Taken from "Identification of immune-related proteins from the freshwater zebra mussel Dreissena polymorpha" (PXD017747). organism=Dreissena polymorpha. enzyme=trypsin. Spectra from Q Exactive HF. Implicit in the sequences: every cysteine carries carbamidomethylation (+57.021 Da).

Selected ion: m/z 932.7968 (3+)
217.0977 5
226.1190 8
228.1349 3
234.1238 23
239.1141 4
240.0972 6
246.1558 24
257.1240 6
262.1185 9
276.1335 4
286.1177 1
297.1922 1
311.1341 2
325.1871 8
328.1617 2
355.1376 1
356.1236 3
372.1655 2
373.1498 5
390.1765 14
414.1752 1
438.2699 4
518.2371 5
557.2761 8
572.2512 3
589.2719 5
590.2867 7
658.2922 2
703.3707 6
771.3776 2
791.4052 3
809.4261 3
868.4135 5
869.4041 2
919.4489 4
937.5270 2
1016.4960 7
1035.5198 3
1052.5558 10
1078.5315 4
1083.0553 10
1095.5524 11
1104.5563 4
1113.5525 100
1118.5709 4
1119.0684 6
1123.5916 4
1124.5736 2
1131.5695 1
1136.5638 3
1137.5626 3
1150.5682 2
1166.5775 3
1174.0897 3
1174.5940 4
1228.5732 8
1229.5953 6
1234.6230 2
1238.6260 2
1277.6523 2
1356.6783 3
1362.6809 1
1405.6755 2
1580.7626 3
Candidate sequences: unidentified
Neutral mass: 2795.369 Da